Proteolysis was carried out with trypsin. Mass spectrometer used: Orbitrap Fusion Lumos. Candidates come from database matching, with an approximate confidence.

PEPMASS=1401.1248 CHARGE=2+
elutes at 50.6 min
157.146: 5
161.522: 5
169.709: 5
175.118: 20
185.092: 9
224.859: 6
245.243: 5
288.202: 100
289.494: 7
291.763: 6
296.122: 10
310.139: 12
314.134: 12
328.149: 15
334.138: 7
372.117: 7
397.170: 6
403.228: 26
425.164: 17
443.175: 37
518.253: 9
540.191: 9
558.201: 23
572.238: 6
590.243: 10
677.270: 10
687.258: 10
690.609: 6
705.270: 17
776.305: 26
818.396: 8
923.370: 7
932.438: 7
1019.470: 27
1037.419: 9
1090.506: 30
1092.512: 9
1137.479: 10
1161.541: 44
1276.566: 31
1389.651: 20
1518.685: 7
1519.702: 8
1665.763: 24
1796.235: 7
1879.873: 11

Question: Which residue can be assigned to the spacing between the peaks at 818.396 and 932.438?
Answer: A residue mass of 114.043, that of asparagine (N), matches the observed gap of 114.042.

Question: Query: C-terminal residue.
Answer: R, arginine.

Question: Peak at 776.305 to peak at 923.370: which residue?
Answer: Gap: 147.065 | Match: phenylalanine (F) | Residue mass: 147.068

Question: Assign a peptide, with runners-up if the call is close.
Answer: DPTEDFAFNVFELDAASNNSVDDIR
Est. probability: 99%

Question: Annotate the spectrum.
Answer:
  288.202 y2
  1161.541 y11
  443.175 b4
  1276.566 y12
  1090.506 y10
  1019.470 y9
  776.305 b7
  403.228 y3
  1665.763 y15
  558.201 b5
  1389.651 y13
  175.118 y1
  705.270 b6
  425.164 b4-H2O
  328.149 internal-PTE
  310.139 internal-PTE-H2O
  314.134 b3
  677.270 a6
  296.122 b3-H2O
  590.243 internal-PTEDF
  687.258 b6-H2O
  540.191 b5-H2O
  1037.419 b9
  518.253 y4
  185.092 a2
  818.396 y7
  334.138 internal-DFA
  1518.685 y14
  923.370 b8
  932.438 y8

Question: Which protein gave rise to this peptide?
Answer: DNA polymerase III subunit gamma/tau (dnaX, A5FB95), residues 70 to 94.

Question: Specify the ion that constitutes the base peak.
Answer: That's y2 at m/z 288.202, in other words the last 2 residues (IR), charge 1+.

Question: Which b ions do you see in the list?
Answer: b3, b4, b5, b6, b7, b8 and b9.

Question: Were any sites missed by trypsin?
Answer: The peptide contains none.